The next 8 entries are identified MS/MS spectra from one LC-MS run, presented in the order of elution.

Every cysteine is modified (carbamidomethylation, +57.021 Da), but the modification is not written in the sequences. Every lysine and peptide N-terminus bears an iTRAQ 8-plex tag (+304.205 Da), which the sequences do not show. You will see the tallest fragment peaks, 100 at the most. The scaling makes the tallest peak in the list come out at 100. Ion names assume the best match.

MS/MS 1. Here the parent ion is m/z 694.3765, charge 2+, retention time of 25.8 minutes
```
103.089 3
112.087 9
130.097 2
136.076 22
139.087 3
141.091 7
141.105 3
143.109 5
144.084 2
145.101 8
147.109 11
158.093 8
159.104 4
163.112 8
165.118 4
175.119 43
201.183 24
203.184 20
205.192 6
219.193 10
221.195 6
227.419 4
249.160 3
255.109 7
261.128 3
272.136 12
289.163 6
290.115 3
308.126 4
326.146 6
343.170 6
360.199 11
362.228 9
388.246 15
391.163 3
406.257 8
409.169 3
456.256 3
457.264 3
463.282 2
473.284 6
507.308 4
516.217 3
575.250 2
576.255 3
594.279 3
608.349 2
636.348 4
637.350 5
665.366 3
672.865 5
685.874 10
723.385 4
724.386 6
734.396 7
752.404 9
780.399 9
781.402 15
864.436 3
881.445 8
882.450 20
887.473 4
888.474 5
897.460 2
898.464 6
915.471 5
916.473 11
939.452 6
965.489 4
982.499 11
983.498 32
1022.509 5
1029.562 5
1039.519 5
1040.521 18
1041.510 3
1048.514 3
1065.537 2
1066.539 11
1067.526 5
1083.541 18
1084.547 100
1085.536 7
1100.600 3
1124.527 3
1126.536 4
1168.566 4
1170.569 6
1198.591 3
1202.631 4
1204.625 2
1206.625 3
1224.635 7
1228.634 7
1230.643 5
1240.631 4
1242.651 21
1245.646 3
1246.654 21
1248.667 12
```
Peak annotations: 175.119 -> y1 +R, 289.163 -> y2 +N, 360.199 -> y3 +A, 473.284 -> y4 +I, 636.348 -> y5 +Y, 723.385 -> y6 +S, 780.399 -> y7 +G, 881.445 -> y8 +T, 982.499 -> y9 +T, 406.257 -> b1 +T, 507.308 -> b2 +T, 608.349 -> b3 +T, 665.366 -> b4 +G, 752.404 -> b5 +S, 915.471 -> b6 +Y, 158.093 -> y1-NH3, 272.136 -> y2-NH3, 343.170 -> y3-NH3, 456.256 -> y4-NH3, 864.436 -> y8-NH3, 734.396 -> b5-H2O, 897.460 -> b6-H2O, 887.473 -> a6, 685.874 -> precursor-NH3++, 290.115 -> int. GSY-H2O, 308.126 -> int. GSY, 409.169 -> int. TGSY, 112.087 -> immonium R-NH3, 136.076 -> immonium Y
First choice: TTTGSYIANR
Chance of being right: 0.99
Modifications: only the fixed ones | Explained intensity: 28% | Bonds covered: 9 of 9 | Residues the ladder does not order: none

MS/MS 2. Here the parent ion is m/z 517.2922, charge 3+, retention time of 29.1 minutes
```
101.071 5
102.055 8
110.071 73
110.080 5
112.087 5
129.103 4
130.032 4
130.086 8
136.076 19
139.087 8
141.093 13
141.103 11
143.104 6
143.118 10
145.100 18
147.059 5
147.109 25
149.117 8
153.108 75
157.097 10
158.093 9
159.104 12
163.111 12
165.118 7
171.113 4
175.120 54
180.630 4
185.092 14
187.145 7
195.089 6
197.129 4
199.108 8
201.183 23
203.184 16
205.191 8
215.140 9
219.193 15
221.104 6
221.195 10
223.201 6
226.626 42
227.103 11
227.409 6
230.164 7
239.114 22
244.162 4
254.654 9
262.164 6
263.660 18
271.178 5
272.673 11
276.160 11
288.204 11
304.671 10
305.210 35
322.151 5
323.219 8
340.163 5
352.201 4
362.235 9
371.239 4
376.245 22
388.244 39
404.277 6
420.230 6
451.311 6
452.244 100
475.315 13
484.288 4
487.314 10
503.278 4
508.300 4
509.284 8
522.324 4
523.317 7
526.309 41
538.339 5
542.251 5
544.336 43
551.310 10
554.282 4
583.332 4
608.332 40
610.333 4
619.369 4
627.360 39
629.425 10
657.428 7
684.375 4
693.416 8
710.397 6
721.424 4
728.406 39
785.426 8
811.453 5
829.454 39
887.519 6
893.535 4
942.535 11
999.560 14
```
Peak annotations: 175.120 -> y1 +R, 288.204 -> y2 +L, 526.309 -> y4 +HT, 263.660 -> y4++, 627.360 -> y5 +T, 728.406 -> y6 +T, 829.454 -> y7 +T, 942.535 -> y8 +L, 999.560 -> y9 +G, 452.244 -> b1 +M[+15.9949], 551.310 -> b2 +V, 608.332 -> b3 +G, 721.424 -> b4 +L, 158.093 -> y1-NH3, 271.178 -> y2-NH3, 371.239 -> y3-H2O, 508.300 -> y4-H2O, 509.284 -> y4-NH3, 254.654 -> y4-H2O++, 610.333 -> y5-NH3, 710.397 -> y6-H2O, 811.453 -> y7-H2O, 657.428 -> b4-CH4SO, 523.317 -> a2, 322.151 -> int. TTH-H2O, 340.163 -> int. TTH, 352.201 -> int. HTL, 110.071 -> immonium H, 112.087 -> immonium R-NH3, 305.210 -> tag ion
First choice: M[+15.9949]VGLTTTHTLR
Chance of being right: 0.99
Modifications: oxidation on M1 | Explained intensity: 44% | Bonds covered: 9 of 10 | Residues the ladder does not order: H8-T9

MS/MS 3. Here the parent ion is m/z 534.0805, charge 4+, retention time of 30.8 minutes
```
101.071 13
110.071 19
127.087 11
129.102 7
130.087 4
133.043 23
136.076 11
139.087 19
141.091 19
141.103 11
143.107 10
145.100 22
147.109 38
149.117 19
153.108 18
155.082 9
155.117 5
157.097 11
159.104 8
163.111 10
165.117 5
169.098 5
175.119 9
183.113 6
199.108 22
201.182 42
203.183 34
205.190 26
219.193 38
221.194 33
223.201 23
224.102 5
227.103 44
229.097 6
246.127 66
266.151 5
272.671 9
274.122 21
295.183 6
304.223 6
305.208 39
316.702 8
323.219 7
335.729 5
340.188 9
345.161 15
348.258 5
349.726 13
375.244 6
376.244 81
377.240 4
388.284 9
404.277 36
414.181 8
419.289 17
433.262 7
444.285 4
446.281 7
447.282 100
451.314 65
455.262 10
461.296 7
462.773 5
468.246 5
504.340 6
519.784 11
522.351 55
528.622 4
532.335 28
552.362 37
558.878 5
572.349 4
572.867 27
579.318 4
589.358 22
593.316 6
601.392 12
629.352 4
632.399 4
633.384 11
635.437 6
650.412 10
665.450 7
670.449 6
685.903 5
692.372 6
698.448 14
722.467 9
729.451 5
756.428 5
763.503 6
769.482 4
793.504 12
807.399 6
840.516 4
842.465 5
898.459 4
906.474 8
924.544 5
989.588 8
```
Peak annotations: 451.314 -> y1 +K, 522.351 -> y2 +A, 650.412 -> y3 +Q, 763.503 -> y4 +I, 989.588 -> y6 +PE, 376.244 -> b1 +A, 447.282 -> b2 +A, 572.867 -> b6++, 685.903 -> b8++ +PE, 504.340 -> y2-H2O, 632.399 -> y3-H2O, 633.384 -> y3-NH3, 348.258 -> a1, 419.289 -> a2, 601.392 -> int. PAK, 698.448 -> int. PPAK, 924.544 -> int. PPAKPE, 101.071 -> immonium Q, 305.208 -> tag ion
First choice: AAPPAKPEIQAK
Chance of being right: 0.99
Modifications: only the fixed ones | Explained intensity: 31% | Bonds covered: 7 of 11 | Residues the ladder does not order: P3-K6, P7-E8

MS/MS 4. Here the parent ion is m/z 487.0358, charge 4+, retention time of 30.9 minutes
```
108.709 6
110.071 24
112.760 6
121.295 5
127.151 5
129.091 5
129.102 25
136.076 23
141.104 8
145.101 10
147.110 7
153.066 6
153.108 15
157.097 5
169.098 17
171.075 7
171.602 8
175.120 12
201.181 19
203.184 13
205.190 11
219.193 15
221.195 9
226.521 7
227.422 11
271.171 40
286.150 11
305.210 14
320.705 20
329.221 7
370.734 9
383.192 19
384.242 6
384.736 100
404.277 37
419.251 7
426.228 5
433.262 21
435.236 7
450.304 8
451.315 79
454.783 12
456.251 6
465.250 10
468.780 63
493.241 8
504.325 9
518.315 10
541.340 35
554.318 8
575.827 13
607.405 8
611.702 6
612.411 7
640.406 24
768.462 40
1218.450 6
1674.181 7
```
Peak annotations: 451.315 -> y1 +K, 607.405 -> y3 +GV, 404.277 -> b1 +V, 541.340 -> b2 +H, 271.171 -> b2++, 640.406 -> b3 +V, 320.705 -> b3++, 768.462 -> b4 +Q, 384.736 -> b4++, 433.262 -> b5++ +P, 468.780 -> b6++ +A, 518.315 -> b7++ +V, 575.827 -> b8++ +D, 612.411 -> a3, 129.102 -> int. GV-CO, 157.097 -> int. GV, 169.098 -> int. PA, 383.192 -> int. PAVD, 110.071 -> immonium H, 305.210 -> tag ion
First choice: VHVQPAVDTSGVK
Chance of being right: 0.99
Modifications: only the fixed ones | Explained intensity: 64% | Bonds covered: 10 of 12 | Residues the ladder does not order: T9-S10, G11-V12

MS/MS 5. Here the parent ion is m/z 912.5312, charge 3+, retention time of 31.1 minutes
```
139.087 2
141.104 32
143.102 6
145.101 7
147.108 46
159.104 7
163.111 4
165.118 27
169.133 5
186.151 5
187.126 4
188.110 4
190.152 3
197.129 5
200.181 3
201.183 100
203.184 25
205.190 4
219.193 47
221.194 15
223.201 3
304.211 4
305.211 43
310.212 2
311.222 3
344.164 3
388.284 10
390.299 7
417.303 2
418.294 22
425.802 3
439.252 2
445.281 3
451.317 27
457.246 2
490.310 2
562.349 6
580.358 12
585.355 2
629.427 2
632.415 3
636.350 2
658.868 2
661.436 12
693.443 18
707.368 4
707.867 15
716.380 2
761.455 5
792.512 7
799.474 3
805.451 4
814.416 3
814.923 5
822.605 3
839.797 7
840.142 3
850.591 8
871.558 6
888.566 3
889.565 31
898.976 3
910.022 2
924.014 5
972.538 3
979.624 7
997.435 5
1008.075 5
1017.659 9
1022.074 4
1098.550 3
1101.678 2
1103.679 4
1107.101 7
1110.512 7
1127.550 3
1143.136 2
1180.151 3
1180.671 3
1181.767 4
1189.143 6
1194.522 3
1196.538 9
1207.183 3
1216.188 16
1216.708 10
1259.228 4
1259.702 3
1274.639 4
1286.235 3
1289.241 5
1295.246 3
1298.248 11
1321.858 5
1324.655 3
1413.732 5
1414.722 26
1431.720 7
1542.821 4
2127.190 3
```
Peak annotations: 451.317 -> y1 +K, 580.358 -> y2 +E, 693.443 -> y3 +L, 792.512 -> y4 +V, 889.565 -> y5 +P, 445.281 -> y5++, 1321.858 -> y6 +K, 661.436 -> y6++, 418.294 -> b1 +L, 850.591 -> b2 +K, 425.802 -> b2++, 979.624 -> b3 +E, 1414.722 -> b6 +CCD, 707.867 -> b6++, 924.014 -> b7++ +K, 972.538 -> b8++ +P, 1022.074 -> b9++ +V, 1143.136 -> b11++ +LE, 562.349 -> y2-H2O, 871.558 -> y5-H2O, 390.299 -> a1, 822.605 -> a2, 310.212 -> int. PVL, 439.252 -> int. PVLE, 629.427 -> int. KPV, 305.211 -> tag ion
First choice: LKECCDKPVLEK
Chance of being right: 0.99
Modifications: only the fixed ones | Explained intensity: 32% | Bonds covered: 9 of 11 | Residues the ladder does not order: C4-D6

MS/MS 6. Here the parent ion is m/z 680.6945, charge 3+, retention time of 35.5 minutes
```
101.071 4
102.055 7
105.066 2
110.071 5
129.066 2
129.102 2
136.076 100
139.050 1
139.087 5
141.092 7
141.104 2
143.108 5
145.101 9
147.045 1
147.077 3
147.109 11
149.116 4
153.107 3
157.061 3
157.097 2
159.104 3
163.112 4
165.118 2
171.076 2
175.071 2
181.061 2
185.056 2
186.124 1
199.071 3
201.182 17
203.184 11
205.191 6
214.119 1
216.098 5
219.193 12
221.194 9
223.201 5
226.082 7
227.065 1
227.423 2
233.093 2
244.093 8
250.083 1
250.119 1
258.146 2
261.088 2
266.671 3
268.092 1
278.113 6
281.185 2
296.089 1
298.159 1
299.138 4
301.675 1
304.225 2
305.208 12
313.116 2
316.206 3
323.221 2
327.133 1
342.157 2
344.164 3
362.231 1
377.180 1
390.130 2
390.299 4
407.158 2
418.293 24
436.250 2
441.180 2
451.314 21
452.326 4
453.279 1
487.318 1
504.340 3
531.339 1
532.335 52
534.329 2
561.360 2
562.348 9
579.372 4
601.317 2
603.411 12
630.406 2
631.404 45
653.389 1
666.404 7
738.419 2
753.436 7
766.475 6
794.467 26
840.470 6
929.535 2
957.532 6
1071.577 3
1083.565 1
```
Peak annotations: 451.314 -> y1 +K, 579.372 -> y2 +Q, 666.404 -> y3 +S, 753.436 -> y4 +S, 840.470 -> y5 +S, 418.293 -> b1 +I, 532.335 -> b2 +N, 631.404 -> b3 +V, 794.467 -> b4 +Y, 957.532 -> b5 +Y, 1071.577 -> b6 +N, 561.360 -> y2-H2O, 562.348 -> y2-NH3, 390.299 -> a1, 504.340 -> a2, 603.411 -> a3, 766.475 -> a4, 929.535 -> a5, 147.077 -> int. SS-CO, 157.061 -> int. SS-H2O, 175.071 -> int. SS, 186.124 -> int. NV-CO, 214.119 -> int. NV, 216.098 -> int. SQ, 226.082 -> int. NE-H2O, 244.093 -> int. NE, 250.119 -> int. YN-CO, 278.113 -> int. YN, 299.138 -> int. YY-CO, 327.133 -> int. YY, 377.180 -> int. NVY, 101.071 -> immonium Q, 102.055 -> immonium E, 136.076 -> immonium Y, 305.208 -> tag ion
First choice: INVYYNESSSQK
Chance of being right: 0.99
Modifications: only the fixed ones | Explained intensity: 67% | Bonds covered: 11 of 11 | Residues the ladder does not order: none

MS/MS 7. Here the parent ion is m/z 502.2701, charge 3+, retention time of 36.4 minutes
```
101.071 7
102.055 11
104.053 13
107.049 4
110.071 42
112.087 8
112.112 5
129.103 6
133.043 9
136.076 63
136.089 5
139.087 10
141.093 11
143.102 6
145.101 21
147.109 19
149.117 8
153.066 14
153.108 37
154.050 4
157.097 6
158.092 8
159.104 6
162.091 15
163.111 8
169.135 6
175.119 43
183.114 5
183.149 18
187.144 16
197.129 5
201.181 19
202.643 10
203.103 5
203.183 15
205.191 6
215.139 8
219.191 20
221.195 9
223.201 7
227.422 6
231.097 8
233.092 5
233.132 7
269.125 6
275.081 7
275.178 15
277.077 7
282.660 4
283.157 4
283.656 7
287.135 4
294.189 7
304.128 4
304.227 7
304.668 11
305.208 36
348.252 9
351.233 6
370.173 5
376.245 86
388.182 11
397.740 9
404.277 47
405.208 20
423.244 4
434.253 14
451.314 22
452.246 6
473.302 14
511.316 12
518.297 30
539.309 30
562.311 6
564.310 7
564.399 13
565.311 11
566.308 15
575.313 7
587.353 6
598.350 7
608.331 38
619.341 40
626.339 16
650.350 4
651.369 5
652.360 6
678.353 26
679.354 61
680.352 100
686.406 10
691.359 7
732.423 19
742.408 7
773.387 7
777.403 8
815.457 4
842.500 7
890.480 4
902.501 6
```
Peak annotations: 175.119 -> y1 +R, 405.208 -> y3 +TE, 518.297 -> y4 +I, 619.341 -> y5 +T, 732.423 -> y6 +L, 376.245 -> b1 +A, 539.309 -> b2 +Y, 626.339 -> b3 +S, 773.387 -> b4 +M[+15.9949], 158.092 -> y1-NH3, 287.135 -> y2-NH3, 388.182 -> y3-NH3, 815.457 -> y7-CH4SO, 608.331 -> b3-H2O, 348.252 -> a1, 511.316 -> a2, 598.350 -> a3, 102.055 -> immonium E, 104.053 -> immonium M, 112.087 -> immonium R-NH3, 136.076 -> immonium Y
First choice: AYSM[+15.9949]LTITER
Chance of being right: 0.99
Modifications: oxidation on M4 | Explained intensity: 33% | Bonds covered: 8 of 9 | Residues the ladder does not order: T8-E9

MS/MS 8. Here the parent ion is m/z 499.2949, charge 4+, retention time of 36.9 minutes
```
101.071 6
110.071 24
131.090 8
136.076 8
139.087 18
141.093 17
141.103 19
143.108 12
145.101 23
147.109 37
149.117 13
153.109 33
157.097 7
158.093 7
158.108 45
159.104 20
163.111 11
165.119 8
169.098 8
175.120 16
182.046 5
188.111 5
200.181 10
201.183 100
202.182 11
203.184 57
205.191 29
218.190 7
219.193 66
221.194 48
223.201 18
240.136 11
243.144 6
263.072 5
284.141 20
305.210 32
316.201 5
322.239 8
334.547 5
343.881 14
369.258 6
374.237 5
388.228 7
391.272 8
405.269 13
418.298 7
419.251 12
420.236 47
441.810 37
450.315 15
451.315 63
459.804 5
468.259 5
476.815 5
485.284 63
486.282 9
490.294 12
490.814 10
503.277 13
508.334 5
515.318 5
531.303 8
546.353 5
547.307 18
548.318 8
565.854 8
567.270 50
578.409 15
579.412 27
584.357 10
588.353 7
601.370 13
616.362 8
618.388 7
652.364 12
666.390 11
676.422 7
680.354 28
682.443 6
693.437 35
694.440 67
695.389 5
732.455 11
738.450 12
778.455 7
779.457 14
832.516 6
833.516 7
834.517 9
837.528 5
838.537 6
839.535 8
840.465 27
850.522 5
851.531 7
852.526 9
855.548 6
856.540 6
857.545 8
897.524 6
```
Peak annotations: 175.120 -> y1 +R, 388.228 -> y4 +AAA, 485.284 -> y5 +P, 243.144 -> y5++, 584.357 -> y6 +V, 565.854 -> y8++ +NK, 601.370 -> y9++ +A, 420.236 -> b1 +D, 567.270 -> b2 +M[+15.9949], 680.354 -> b3 +L, 158.093 -> y1-NH3, 468.259 -> y5-NH3, 779.457 -> y12-NH3++, 503.277 -> b2-CH4SO, 616.362 -> b3-CH4SO, 652.364 -> a3, 305.210 -> tag ion
First choice: DM[+15.9949]LLANKVPAAAR
Chance of being right: 0.99
Modifications: oxidation on M2 | Explained intensity: 20% | Bonds covered: 9 of 12 | Residues the ladder does not order: N6-K7

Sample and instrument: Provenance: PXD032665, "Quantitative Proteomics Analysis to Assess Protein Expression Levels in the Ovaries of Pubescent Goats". The sample analysed here came from Capra hircus. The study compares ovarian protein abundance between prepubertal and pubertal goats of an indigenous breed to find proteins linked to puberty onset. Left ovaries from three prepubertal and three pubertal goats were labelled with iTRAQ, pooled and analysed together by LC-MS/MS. Sample conditions: strain: Anhui white goat; material: ovary; itraq mix: prepubertal and pubertal ovaries. Peptides were produced with trypsin as the protease. The mass spectrometer used for acquisition was Q Exactive HF.